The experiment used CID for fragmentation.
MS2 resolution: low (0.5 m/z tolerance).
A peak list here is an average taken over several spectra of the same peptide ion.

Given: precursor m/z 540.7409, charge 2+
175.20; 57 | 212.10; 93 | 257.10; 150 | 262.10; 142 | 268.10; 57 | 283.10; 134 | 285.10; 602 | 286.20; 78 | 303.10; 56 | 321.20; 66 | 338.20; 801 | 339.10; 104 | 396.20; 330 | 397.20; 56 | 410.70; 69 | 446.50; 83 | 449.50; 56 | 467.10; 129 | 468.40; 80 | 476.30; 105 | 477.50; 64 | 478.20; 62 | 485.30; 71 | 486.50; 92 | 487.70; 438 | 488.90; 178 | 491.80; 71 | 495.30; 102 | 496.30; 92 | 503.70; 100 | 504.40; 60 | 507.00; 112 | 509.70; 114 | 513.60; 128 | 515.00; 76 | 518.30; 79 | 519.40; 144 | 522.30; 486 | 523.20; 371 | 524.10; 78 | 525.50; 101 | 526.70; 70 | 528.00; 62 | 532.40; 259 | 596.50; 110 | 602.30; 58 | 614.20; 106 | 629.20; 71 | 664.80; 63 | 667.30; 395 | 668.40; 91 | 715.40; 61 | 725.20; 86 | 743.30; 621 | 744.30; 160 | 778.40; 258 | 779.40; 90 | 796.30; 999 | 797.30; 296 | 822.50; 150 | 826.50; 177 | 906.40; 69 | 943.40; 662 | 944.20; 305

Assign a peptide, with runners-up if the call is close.
HFEAEEYR
Confidence: very strong, 99%
Other contenders: n/a

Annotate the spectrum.
175.20: y1
257.10: a2
268.10: b2-NH3
285.10: b2
321.20: y2-NH3
338.20: y2
396.20: b3-H2O
397.20: b3-H2O iso1
467.10: y3 or b4-H2O
485.30: b4
614.20: b5
667.30: y5
668.40: y5 iso1
725.20: b6-H2O
743.30: b6
744.30: b6 iso1
796.30: y6
797.30: y6 iso1
906.40: b7
943.40: y7

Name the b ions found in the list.
b2, b4, b5, b6 and b7.

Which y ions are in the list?
y1, y2, y5, y6 and y7.

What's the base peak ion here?
The peak at m/z 796.30 comes from y6, that is, the last 6 residues (EAEEYR), charge 1+.